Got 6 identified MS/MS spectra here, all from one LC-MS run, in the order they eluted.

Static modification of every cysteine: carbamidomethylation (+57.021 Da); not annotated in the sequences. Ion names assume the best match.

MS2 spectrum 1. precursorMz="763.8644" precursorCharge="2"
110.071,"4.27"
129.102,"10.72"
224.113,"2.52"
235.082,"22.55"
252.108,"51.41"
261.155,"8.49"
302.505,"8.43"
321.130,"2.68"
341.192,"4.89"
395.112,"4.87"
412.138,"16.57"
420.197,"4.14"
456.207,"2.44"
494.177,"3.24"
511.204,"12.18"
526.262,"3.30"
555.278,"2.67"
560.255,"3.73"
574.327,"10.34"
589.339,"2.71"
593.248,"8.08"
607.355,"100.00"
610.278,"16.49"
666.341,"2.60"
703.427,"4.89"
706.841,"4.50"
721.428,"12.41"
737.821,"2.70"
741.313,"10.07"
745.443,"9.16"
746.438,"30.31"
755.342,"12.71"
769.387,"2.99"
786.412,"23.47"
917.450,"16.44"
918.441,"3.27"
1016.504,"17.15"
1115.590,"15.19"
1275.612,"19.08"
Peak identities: 261.155 y2; 574.327 y5; 786.412 y7; 917.450 y8; 1016.504 y9; 1115.590 y10; 1275.612 y11; 706.841 y12²⁺; 252.108 b2; 412.138 b3; 511.204 b4; 610.278 b5; 741.313 b6; 129.102 y1-H2O; 769.387 y7-NH3; 235.082 b2-NH3; 395.112 b3-NH3; 494.177 b4-NH3; 593.248 b5-NH3; 224.113 a2; 755.342 parent-NH3²⁺; 526.262 internal PDANK; 110.071 imm. H
Proposed peptides:
* NHCVVMPDANKNK - 0.99
PTMs: only the fixed ones
Explained intensity: 60%

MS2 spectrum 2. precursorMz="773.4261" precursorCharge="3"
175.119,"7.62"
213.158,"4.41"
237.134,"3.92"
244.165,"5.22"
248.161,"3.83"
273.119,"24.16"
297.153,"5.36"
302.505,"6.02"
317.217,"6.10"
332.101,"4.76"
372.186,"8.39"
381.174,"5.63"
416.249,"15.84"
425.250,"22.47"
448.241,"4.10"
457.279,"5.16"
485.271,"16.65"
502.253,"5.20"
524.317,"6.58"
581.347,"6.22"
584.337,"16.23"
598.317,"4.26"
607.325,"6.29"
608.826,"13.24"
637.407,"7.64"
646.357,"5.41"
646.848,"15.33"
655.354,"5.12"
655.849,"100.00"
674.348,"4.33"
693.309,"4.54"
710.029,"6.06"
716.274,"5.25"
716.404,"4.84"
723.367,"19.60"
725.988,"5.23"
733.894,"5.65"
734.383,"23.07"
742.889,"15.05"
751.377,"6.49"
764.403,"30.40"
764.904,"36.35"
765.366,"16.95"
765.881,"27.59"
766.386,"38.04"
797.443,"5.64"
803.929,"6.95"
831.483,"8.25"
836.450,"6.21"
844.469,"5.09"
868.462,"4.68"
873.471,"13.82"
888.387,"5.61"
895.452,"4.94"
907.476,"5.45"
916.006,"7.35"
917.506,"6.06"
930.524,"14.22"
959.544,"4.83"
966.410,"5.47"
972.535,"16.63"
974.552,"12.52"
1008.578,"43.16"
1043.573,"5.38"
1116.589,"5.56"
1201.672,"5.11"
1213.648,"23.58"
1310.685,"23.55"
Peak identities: 248.161 y2; 416.249 y4; 930.524 y9; 1116.589 y11; 1213.648 y12; 607.325 y12²⁺; 1310.685 y13; 655.849 y13²⁺; 803.929 y16²⁺; 917.506 y18²⁺; 273.119 b3; 372.186 b4; 485.271 b5; 584.337 b6; 1008.578 b10; 598.317 y12-H2O²⁺; 646.848 y13-H2O²⁺; 764.403 b16-NH3²⁺; 457.279 a5; 213.158 internal VL; 297.153 internal PAQ; 381.174 internal PPGE; 425.250 internal KPAQ; 764.904 b16-NH3²⁺ isotope
Proposed peptides:
* SGQVLVKPAQPPGEGVETKPATK - 0.99
PTMs: none
Explained intensity: 53%

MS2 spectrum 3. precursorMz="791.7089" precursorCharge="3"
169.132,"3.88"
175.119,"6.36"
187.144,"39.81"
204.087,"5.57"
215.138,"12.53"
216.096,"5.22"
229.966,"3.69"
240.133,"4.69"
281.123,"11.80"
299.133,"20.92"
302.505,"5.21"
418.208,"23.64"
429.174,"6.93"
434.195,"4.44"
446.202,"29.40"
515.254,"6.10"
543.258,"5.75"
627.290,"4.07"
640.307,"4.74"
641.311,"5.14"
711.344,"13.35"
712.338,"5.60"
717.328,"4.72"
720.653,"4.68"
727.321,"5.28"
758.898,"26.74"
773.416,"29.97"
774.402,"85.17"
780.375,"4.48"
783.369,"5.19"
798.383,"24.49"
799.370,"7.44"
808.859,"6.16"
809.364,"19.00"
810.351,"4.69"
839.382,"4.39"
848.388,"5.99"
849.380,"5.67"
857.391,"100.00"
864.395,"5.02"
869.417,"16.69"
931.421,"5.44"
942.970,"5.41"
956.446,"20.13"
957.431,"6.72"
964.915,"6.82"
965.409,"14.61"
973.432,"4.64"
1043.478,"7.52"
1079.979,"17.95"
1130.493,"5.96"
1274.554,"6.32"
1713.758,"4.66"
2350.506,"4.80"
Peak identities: 640.307 y6; 711.344 y7; 798.383 y8; 869.417 y9; 956.446 y10; 1043.478 y11; 1130.493 y12; 1274.554 y14; 808.859 y18²⁺; 1713.758 y19; 857.391 y19²⁺; 1079.979 y23²⁺; 215.138 b2; 780.375 y8-H2O; 848.388 y19-H2O²⁺; 187.144 a2; 216.096 internal SAG; 281.123 internal PSN-H2O; 299.133 internal PSN; 446.202 internal PSNF
Proposed peptides:
* TIPSNFPPSSAGSSSSASANNGHAK - 0.90
PTMs: none
Explained intensity: 51%

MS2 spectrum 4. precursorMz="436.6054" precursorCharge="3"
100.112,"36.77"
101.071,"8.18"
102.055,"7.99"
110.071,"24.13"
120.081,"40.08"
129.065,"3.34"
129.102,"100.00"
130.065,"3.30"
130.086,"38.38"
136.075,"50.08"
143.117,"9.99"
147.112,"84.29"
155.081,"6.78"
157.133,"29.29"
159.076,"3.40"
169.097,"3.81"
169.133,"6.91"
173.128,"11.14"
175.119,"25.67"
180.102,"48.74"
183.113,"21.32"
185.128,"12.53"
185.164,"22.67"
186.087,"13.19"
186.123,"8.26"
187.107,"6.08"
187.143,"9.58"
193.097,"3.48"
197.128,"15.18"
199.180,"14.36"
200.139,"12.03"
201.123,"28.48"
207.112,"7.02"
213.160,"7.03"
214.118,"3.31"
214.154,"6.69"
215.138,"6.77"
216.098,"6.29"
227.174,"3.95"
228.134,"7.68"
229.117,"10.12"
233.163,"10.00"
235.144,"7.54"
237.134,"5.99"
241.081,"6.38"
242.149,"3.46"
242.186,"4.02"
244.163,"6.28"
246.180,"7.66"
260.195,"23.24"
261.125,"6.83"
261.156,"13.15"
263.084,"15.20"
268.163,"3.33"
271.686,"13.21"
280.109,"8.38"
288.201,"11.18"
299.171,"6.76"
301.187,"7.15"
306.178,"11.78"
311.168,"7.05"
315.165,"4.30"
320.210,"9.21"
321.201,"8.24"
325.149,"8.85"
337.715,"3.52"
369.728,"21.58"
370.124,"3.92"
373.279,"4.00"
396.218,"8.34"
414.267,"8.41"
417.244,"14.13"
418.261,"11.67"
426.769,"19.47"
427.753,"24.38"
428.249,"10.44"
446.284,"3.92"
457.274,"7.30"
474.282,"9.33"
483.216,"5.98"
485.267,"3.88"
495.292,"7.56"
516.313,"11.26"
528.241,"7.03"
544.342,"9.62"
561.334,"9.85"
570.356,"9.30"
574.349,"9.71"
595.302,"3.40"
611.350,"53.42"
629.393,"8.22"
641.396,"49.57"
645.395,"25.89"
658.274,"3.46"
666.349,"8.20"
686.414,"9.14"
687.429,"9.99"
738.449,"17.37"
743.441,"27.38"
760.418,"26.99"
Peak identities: 147.112 y1; 246.180 y2; 244.163 y4²⁺; 544.342 y5; 641.396 y6; 321.201 y6²⁺; 738.449 y7; 369.728 y7²⁺; 242.186 b2; 457.274 b4; 570.356 b5; 129.102 y1-H2O; 130.086 y1-NH3; 101.071 imm. Q
Proposed peptides:
* LKQSLPPGLQVK - 0.99
PTMs: none
Explained intensity: 26%

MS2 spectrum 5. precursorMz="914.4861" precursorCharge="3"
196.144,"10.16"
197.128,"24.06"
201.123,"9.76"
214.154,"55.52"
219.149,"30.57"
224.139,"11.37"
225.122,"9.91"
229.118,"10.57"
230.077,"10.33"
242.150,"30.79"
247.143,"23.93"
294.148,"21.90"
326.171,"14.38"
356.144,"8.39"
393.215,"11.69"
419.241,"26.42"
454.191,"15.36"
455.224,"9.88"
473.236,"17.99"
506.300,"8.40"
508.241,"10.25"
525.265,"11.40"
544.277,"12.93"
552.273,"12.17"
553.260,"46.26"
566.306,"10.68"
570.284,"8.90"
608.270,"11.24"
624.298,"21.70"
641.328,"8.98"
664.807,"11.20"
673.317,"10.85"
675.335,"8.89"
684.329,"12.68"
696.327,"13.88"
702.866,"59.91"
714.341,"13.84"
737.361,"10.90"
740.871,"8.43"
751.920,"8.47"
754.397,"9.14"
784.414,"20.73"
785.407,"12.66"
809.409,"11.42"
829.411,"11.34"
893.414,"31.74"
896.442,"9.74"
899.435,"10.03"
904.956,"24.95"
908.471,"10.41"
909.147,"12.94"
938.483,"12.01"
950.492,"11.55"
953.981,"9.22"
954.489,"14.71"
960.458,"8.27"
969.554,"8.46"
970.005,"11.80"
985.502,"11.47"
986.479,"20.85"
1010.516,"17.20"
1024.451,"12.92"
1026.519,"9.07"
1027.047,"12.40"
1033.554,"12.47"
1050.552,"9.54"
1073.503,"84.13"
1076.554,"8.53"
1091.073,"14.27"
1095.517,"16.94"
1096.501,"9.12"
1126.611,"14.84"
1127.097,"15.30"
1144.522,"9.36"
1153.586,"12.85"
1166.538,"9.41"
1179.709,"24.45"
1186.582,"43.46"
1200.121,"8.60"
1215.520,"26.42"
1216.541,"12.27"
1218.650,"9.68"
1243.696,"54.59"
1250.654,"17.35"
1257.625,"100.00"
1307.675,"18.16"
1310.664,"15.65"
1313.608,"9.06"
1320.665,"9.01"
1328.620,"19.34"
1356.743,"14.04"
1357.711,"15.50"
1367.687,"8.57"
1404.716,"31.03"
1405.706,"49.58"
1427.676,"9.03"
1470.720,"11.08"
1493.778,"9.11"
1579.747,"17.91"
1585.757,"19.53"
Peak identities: 294.148 y2; 393.215 y3; 506.300 y4; 1033.554 y9; 1243.696 y11; 970.005 y17²⁺; 1091.073 y19²⁺; 1126.611 y20²⁺; 1200.121 y21²⁺; 1250.654 y22²⁺; 242.150 b2; 969.554 y9-CH4SO; 1218.650 y22-CH4SO²⁺; 224.139 b2-H2O; 225.122 b2-NH3; 326.171 b3-NH3; 473.236 b4-NH3; 544.277 b5-NH3; 673.317 b6-NH3; 785.407 b7-H2O; 684.329 b12-H2O²⁺; 740.871 b13-H2O²⁺; 214.154 a2; 908.471 parent-H2O³⁺
Proposed peptides:
* QLTFAEISQETHLPIGEVELLVM(ox)K - 0.90
PTMs: oxidation on M23
Explained intensity: 23%
Likely also present: SVLDSHEDNFAIVFAAMGVNM(ox)ETAR, charge 3, m/z 914.10; its peaks: 893.414 y8; 1024.451 y9; 1215.520 b11; 1427.676 b13

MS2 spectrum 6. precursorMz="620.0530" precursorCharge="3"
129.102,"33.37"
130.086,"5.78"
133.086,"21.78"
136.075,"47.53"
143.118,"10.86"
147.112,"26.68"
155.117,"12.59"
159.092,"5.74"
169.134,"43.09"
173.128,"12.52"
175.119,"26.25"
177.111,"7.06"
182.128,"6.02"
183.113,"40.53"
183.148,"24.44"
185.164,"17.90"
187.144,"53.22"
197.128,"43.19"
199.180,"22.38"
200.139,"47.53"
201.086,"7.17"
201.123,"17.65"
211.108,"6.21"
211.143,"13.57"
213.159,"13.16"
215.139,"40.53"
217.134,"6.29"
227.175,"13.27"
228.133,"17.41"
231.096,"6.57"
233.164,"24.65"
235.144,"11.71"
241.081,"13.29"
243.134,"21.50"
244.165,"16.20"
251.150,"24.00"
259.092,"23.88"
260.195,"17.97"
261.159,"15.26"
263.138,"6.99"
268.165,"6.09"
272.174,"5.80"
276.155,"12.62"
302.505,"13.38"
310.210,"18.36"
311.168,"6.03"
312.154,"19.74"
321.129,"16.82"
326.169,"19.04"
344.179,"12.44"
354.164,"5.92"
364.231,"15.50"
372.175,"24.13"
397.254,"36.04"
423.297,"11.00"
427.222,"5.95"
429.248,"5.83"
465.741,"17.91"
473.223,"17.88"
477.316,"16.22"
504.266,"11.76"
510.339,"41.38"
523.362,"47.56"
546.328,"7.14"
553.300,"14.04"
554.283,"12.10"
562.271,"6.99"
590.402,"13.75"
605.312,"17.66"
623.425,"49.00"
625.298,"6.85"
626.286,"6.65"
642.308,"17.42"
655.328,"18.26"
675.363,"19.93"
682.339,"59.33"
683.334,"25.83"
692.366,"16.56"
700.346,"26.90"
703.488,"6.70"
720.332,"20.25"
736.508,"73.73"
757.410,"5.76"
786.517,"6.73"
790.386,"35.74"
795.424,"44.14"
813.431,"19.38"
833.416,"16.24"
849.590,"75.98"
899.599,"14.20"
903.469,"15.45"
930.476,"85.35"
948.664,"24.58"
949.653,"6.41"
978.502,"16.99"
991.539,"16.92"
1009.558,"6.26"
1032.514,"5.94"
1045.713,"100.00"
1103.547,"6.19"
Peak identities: 147.112 y1; 260.195 y2; 397.254 y3; 510.339 y4; 623.425 y5; 736.508 y6; 849.590 y7; 948.664 y8; 1045.713 y9; 523.362 y9²⁺; 228.133 b2; 700.346 b6; 813.431 b7; 1009.558 b9; 129.102 y1-H2O; 130.086 y1-NH3; 211.108 b2-NH3; 311.168 b3-H2O; 312.154 b3-NH3; 553.300 b5-H2O; 554.283 b5-NH3; 682.339 b6-H2O; 683.334 b6-NH3; 795.424 b7-H2O; 991.539 b9-H2O; 200.139 a2; 310.210 internal LPV; 326.169 internal TLE-H2O; 344.179 internal TLE; 354.164 internal LEE-H2O; 364.231 internal ILH; 372.175 internal LEE; 423.297 internal LPVI; 473.223 internal TLEE; 477.316 internal LILH
Proposed peptides:
* QVTLEELPVILILHLK - 0.99
PTMs: none
Explained intensity: 47%

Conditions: The sample was sourced from Nasonia vitripennis. Proteomic profiling of heads, legs and testes of Nasonia vitripennis males across four successive pupal stages (white, red-eyed white, bicolor, black nymph), with a focus on testis differentiation. Each tissue and stage was sampled as three independent pools of 64 wasps. Protease: trypsin. MS used: Q Exactive HF.